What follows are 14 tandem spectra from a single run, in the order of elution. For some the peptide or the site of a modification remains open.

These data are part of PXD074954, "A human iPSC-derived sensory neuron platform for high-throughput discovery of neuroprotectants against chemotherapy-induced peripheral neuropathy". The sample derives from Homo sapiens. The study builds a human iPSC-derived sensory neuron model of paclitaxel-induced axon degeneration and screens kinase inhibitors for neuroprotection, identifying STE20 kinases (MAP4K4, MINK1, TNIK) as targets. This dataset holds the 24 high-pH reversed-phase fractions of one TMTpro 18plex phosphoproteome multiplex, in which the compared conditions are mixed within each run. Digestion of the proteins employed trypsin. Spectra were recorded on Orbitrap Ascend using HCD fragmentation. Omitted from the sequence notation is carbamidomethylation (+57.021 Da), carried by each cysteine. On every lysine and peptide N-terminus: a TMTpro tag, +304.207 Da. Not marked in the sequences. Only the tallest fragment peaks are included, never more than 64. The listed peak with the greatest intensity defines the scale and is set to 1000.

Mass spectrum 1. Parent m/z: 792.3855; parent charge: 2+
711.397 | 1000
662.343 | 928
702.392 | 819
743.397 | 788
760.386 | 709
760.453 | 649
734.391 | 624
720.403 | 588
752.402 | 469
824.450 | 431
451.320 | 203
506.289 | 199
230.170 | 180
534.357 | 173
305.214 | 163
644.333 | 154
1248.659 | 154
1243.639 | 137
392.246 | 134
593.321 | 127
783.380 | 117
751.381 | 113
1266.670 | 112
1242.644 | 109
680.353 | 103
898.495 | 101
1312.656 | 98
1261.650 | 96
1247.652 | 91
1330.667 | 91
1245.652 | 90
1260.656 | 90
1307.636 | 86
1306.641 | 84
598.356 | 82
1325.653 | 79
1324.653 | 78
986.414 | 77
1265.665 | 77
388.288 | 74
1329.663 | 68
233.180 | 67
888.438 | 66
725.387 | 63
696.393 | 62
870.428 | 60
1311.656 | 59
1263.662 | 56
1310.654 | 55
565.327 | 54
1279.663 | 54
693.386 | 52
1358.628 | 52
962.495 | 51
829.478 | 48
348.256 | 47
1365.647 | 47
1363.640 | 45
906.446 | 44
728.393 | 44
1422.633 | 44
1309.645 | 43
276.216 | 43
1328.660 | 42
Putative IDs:
* SNSS[Phospho]PEM[Oxidation]K 0.99
Peak identities: tag ion (305.214) | b1 (392.246) | y1 (451.320) | b2 (506.289) | y2-CH4SO (534.357) | a3 (565.327) | b3 (593.321) | y2 (598.356) | b4-H3PO4 (662.343) | precursor-H3PO4^2 (743.397) | precursor-CH4SO^2 (760.386) | y4-CH4SO (760.453) | precursor-H2O^2 (783.380) | y4 (824.450) | b6-H3PO4 (888.438) | b6 (986.414)

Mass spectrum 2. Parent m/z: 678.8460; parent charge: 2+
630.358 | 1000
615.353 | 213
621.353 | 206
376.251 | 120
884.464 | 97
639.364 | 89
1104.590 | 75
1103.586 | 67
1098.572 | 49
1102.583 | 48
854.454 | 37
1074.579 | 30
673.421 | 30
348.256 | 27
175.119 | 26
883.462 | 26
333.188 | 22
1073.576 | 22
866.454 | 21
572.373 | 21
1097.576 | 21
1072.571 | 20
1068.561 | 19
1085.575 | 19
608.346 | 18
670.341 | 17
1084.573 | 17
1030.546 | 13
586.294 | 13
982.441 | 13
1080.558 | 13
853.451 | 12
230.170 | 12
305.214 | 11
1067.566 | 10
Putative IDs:
* APVTPSS[Phospho]ASR 0.50
* APVTPS[Phospho]SASR 0.35
Peak identities, assuming the first: y1 (175.119) | tag ion (305.214) | y3 (333.188) | a1 (348.256) | b1 (376.251) | b3 (572.373) | y6-H3PO4 (586.294) | b4 (673.421) | y9-H3PO4 (883.462)

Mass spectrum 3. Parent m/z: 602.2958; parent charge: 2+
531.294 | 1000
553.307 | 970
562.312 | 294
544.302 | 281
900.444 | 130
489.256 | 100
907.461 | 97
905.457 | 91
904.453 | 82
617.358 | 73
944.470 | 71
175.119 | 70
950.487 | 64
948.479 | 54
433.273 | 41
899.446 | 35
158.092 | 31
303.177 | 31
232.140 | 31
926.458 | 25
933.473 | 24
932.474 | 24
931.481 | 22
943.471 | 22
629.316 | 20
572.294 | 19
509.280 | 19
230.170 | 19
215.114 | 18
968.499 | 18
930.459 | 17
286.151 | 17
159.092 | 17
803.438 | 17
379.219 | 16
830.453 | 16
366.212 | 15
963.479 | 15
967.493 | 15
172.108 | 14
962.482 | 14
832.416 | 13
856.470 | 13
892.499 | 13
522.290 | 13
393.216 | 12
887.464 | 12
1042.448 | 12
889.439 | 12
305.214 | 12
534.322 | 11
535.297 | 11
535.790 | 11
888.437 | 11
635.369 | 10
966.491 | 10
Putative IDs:
* QTT[Phospho]WAGR 0.98
Peak identities: y1-NH3 (158.092) | imm(W) (159.092) | y1 (175.119) | y2-NH3 (215.114) | y2 (232.140) | y3-NH3 (286.151) | y3 (303.177) | tag ion (305.214) | b1 (433.273) | y4 (489.256) | b2 (534.322) | precursor-H3PO4^2 (553.307) | y5-H3PO4 (572.294) | b3-H3PO4 (617.358) | b4-H3PO4 (803.438)

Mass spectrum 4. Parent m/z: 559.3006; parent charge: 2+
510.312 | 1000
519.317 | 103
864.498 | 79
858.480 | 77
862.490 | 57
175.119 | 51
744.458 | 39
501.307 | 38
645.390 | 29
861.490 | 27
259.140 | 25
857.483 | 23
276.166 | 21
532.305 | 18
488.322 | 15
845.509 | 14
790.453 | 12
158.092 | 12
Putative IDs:
* S[Phospho]ASLVTR 0.55
* SAS[Phospho]LVTR 0.40
Peak identities, assuming the first: y1-NH3 (158.092) | y1 (175.119) | y2-NH3 (259.140) | y2 (276.166) | y4 (488.322) | precursor-H3PO4^2 (510.312) | b3-H3PO4 (532.305) | b4-H3PO4 (645.390) | b5-H3PO4 (744.458) | b6-H3PO4 (845.509)

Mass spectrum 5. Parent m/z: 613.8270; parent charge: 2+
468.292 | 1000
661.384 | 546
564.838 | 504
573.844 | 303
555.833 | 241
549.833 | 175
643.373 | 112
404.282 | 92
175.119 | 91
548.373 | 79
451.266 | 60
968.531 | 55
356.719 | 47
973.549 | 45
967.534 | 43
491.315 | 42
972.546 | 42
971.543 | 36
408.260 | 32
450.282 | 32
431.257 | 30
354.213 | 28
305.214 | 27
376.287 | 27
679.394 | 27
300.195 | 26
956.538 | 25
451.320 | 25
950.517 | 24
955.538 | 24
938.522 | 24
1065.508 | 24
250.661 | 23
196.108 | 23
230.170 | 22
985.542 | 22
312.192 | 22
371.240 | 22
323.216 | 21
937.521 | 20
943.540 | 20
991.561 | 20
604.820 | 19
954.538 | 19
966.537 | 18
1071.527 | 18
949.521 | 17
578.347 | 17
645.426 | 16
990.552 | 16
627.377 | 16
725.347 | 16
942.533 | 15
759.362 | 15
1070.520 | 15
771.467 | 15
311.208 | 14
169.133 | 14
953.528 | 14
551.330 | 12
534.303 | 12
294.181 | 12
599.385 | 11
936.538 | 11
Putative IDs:
* VSST[Phospho]PPVR 0.98
Peak identities: y1 (175.119) | PPV internal (294.181) | tag ion (305.214) | y3-NH3 (354.213) | y3 (371.240) | a1 (376.287) | b1 (404.282) | y4-H2O (450.282) | y4-NH3 (451.266) | y4 (468.292) | b2 (491.315) | y5-H3PO4 (551.330) | precursor-H3PO4^2 (564.838) | b3 (578.347) | precursor-H2O^2 (604.820) | b4-H3PO4 (661.384) | b4 (759.362)

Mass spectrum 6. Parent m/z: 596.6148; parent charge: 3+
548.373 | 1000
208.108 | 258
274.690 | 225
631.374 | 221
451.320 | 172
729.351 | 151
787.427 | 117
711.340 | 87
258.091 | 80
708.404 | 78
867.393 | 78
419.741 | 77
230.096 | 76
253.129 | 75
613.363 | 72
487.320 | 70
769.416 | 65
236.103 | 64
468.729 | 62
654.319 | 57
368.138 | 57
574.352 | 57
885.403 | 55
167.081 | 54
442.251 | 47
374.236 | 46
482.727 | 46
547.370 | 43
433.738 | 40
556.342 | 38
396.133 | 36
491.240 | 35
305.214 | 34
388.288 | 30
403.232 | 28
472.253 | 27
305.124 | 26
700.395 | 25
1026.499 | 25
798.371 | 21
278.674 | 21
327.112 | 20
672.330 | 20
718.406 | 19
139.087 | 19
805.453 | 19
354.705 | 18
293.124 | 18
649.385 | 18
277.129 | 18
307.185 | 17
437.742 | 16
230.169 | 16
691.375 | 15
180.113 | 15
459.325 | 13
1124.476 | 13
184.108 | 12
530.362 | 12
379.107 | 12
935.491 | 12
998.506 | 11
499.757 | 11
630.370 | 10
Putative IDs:
* S[Phospho]LSGSS[Phospho]PCPK 0.98
Peak identities: PC-CO internal (230.096) | PC internal (258.091) | y2^2 (274.690) | tag ion (305.214) | y3^2 (354.705) | y4^2 (403.232) | y5-H3PO4^2 (437.742) | y1 (451.320) | b2-H3PO4 (487.320) | y2-H2O (530.362) | y2 (548.373) | b3-H3PO4 (574.352) | b4-H3PO4 (631.374) | b3-H2O (654.319) | b3 (672.330) | y3-NH3 (691.375) | y3 (708.404) | b4-H2O (711.340) | b5-H3PO4 (718.406) | b4 (729.351) | b5-H2O (798.371) | y4 (805.453) | b6-H3PO4 (885.403)

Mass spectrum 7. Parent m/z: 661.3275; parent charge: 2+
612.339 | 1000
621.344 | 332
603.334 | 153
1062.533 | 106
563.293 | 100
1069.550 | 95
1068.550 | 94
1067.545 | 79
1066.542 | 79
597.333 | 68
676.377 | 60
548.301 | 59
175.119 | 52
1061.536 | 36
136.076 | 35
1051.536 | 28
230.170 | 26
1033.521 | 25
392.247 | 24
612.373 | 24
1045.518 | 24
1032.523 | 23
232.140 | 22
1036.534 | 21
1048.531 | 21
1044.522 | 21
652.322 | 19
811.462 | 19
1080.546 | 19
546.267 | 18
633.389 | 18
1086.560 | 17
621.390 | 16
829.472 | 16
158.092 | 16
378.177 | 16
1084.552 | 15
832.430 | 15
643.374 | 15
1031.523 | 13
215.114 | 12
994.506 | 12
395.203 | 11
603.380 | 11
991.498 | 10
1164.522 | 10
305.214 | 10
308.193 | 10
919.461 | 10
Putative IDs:
* SSS[Phospho]LPAYGR 0.60
* SS[Phospho]SLPAYGR 0.35
Peak identities, assuming the first: imm(Y) (136.076) | y1-NH3 (158.092) | y1 (175.119) | y2-NH3 (215.114) | y2 (232.140) | tag ion (305.214) | y3-NH3 (378.177) | b1 (392.247) | y3 (395.203) | y5-NH3 (546.267) | b3-H3PO4 (548.301) | y5 (563.293) | precursor-H3PO4^2 (612.339) | precursor-H2O^2 (652.322) | y6 (676.377) | b6-H3PO4 (829.472) | y8-H3PO4 (832.430)

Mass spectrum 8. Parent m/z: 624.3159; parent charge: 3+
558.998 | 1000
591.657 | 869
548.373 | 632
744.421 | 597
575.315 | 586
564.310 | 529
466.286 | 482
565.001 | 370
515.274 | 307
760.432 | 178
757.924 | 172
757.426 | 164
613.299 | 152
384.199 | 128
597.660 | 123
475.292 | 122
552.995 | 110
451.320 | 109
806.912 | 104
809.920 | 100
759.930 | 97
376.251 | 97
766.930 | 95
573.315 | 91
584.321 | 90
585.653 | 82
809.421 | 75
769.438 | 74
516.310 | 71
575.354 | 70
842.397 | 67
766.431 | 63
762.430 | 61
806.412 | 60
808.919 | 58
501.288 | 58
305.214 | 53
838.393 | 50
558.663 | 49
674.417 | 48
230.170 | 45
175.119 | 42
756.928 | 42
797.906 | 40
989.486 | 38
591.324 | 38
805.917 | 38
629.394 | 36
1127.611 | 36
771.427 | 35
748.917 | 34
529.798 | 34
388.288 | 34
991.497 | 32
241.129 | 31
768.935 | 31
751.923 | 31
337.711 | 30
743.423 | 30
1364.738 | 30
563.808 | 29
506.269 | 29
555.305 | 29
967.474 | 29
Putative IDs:
* AAS[Phospho]LDTRGS[Phospho]PK 0.99
Peak identities: tag ion (305.214) | y4-H3PO4^2 (337.711) | b1 (376.251) | y1 (451.320) | y6-H3PO4^2 (466.286) | b7-H3PO4^2 (501.288) | y6-H2O^2 (506.269) | y6^2 (515.274) | b3-H3PO4 (516.310) | b8-H3PO4^2 (529.798) | y2 (548.373) | precursor-H3PO4^3 (591.657) | b9-H3PO4^2 (613.299) | b4-H3PO4 (629.394) | y4-H3PO4 (674.417) | b5-H3PO4 (744.421) | b5 (842.397)

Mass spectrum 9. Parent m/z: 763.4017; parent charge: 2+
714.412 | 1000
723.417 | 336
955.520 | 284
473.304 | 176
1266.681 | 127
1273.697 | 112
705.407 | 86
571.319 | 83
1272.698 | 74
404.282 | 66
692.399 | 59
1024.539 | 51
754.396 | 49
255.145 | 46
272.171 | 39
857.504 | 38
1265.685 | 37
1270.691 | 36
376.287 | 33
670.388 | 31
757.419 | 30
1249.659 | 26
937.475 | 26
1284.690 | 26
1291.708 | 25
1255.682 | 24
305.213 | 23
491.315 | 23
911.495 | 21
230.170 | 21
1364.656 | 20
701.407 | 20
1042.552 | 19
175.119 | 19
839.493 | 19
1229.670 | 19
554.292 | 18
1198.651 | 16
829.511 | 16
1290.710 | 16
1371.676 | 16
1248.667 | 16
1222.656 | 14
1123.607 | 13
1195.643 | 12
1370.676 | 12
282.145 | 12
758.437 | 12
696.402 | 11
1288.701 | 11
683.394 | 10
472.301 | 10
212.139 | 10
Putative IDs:
* VS[Phospho]PTSVPTTPR 0.98
Peak identities: y1 (175.119) | y2-NH3 (255.145) | y2 (272.171) | tag ion (305.213) | a1 (376.287) | b1 (404.282) | b2-H3PO4 (473.304) | y5-NH3 (554.292) | y5 (571.319) | y6 (670.388) | precursor-H3PO4^2 (714.412) | precursor-H2O^2 (754.396) | y7 (757.419) | b5-H3PO4 (758.437) | b6-H3PO4 (857.504) | b6-H2O (937.475) | y9 (955.520) | y10-H3PO4 (1024.539)

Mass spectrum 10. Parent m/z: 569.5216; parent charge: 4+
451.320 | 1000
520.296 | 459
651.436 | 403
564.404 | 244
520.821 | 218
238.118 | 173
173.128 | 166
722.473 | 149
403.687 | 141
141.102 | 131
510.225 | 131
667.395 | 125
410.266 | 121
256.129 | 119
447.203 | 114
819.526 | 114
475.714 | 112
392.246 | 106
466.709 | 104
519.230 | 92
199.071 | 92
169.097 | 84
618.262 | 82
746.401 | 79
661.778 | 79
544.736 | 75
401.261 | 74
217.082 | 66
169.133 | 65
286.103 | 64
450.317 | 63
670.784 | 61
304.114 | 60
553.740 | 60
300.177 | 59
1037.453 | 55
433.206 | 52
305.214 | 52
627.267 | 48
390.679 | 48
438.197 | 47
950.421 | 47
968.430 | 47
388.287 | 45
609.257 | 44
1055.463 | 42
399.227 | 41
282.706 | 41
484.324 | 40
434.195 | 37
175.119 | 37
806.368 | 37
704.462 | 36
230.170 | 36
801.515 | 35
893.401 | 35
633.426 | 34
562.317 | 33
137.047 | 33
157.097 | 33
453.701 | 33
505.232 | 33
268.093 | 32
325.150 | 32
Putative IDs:
* STS[Phospho]M[Oxidation]DSGSSESPASLK 0.25
* STSM[Oxidation]DS[Phospho]GSSESPASLK 0.25
* ST[Phospho]SM[Oxidation]DSGSSESPASLK 0.20
* STSM[Oxidation]DSGSSES[Phospho]PASLK 0.15
Peak identities, assuming the first: SPA-H2O internal (238.118) | SPA internal (256.129) | y2^2 (282.706) | SSE-H2O internal (286.103) | SSE internal (304.114) | tag ion (305.214) | b1 (392.246) | y5-H2O^2 (401.261) | y5^2 (410.266) | y1 (451.320) | b3-H3PO4 (562.317) | y2 (564.404) | y3-H2O (633.426) | y3 (651.436) | y4-H2O (704.462) | y4 (722.473) | y5-H2O (801.515) | y5 (819.526) | b7-H3PO4 (968.430) | b8-H3PO4 (1055.463)

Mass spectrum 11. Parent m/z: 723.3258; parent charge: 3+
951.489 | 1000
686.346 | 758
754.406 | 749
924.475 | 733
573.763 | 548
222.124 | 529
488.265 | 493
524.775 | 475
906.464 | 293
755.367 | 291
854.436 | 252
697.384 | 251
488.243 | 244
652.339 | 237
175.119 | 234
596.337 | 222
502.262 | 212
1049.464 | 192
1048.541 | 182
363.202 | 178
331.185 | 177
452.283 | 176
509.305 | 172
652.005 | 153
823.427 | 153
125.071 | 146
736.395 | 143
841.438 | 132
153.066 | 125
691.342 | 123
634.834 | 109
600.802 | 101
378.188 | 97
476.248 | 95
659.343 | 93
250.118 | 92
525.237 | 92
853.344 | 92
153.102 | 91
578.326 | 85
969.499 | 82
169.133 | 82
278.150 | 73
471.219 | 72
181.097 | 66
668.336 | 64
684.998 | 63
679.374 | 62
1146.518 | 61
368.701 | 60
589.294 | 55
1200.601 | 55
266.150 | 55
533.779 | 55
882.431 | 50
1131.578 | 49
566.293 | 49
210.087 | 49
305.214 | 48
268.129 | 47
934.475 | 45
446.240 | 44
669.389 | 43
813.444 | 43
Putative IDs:
* FGSTGST[Phospho]PPVS[Phospho]PTPSER 0.95
Peak identities: y1 (175.119) | tag ion (305.214) | y7-H3PO4^2 (378.188) | b1 (452.283) | y4-NH3 (471.219) | y9-H3PO4^2 (476.248) | y4 (488.243) | b2 (509.305) | y10-H3PO4^2 (524.775) | y9^2 (525.237) | y10^2 (573.763) | b3-H2O (578.326) | y5 (589.294) | b3 (596.337) | y6-H2O (668.336) | a4 (669.389) | b4-H2O (679.374) | y6 (686.346) | b4 (697.384) | b5-H2O (736.395) | b5 (754.406) | y7-H3PO4 (755.367) | a6 (813.444) | b6-H2O (823.427) | b6 (841.438) | y7 (853.344) | y8-H3PO4 (854.436) | b7-H3PO4 (924.475) | y9-H3PO4 (951.489) | y10-H3PO4 (1048.541) | y9 (1049.464) | y10 (1146.518)

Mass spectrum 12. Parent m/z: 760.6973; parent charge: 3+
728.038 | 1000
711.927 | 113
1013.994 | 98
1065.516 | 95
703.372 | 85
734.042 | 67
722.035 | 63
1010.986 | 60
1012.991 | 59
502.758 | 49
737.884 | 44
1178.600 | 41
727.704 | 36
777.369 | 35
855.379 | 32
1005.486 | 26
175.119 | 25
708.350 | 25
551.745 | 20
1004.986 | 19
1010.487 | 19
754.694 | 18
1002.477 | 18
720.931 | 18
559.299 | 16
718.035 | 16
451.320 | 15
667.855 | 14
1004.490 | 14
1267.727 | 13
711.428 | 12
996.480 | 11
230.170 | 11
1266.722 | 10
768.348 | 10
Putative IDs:
* SNSDS[Phospho]ARLPISSGSTSSSR 0.90
Peak identities: y1 (175.119) | b7-H3PO4^2 (502.758) | b7^2 (551.745) | b8-H3PO4^2 (559.299) | y13^2 (667.855) | y14^2 (703.372) | b4 (708.350) | precursor-H3PO4^3 (728.038) | y15-H3PO4^2 (737.884) | precursor-H2O^3 (754.694) | y8 (768.348) | b5-H3PO4 (777.369) | y9 (855.379) | y11 (1065.516) | y12 (1178.600)

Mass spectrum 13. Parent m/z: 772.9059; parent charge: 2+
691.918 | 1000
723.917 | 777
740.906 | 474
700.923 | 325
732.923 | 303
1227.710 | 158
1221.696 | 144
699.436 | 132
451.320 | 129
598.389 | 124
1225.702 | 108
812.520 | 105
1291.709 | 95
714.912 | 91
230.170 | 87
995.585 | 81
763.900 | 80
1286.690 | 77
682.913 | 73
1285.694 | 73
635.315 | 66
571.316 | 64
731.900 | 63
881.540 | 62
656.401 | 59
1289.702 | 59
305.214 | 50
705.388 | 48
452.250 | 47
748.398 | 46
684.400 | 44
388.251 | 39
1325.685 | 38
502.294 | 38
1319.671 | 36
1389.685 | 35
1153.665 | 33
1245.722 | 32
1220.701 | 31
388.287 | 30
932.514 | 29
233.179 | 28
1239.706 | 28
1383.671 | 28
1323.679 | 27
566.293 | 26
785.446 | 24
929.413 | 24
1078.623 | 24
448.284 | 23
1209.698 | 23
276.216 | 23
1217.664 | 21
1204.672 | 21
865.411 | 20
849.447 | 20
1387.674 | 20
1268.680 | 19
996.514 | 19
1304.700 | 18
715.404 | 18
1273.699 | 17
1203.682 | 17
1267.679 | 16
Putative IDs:
* M[Oxidation]NS[Phospho]LTFK 0.99
Peak identities: tag ion (305.214) | y1 (451.320) | b1 (452.250) | b2-CH4SO (502.294) | b2 (566.293) | y2 (598.389) | b3-H3PO4 (635.315) | y3 (699.436) | precursor-H3PO4^2 (723.917) | precursor-CH4SO^2 (740.906) | b4-H3PO4 (748.398) | precursor-H2O^2 (763.900) | y4 (812.520) | b5-H3PO4 (849.447) | y5-H3PO4 (881.540) | b5-H2O (929.413) | y6-H3PO4 (995.585) | b6-H3PO4 (996.514)

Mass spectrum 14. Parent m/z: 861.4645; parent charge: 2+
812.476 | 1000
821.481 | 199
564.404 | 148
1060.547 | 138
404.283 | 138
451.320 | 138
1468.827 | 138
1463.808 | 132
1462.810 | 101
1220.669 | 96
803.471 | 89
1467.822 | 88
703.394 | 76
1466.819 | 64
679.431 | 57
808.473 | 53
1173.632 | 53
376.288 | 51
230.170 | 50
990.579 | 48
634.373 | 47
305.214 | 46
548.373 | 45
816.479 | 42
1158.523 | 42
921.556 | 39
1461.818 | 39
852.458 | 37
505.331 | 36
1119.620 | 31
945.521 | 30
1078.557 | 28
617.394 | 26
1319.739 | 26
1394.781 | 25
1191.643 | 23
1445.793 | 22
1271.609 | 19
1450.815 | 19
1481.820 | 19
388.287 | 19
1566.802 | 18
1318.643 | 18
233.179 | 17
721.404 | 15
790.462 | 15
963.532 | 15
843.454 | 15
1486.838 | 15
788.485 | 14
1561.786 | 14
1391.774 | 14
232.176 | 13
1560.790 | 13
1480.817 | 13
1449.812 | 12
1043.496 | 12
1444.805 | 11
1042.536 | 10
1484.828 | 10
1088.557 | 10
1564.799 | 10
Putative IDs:
* VTES[Phospho]IEDIK 0.99
Peak identities: tag ion (305.214) | a1 (376.288) | b1 (404.283) | y1 (451.320) | b2 (505.331) | y2 (564.404) | b3 (634.373) | y3 (679.431) | b4-H3PO4 (703.394) | y4-H2O (790.462) | y4 (808.473) | precursor-H3PO4^2 (812.476) | b5-H3PO4 (816.479) | precursor-H2O^2 (852.458) | y5 (921.556) | b6-H3PO4 (945.521) | y6-H3PO4 (990.579) | b6 (1043.496) | b7-H3PO4 (1060.547) | y6 (1088.557) | y7-H3PO4 (1119.620) | b7 (1158.523) | b8-H3PO4 (1173.632) | y8-H3PO4 (1220.669) | b8 (1271.609) | y8 (1318.643)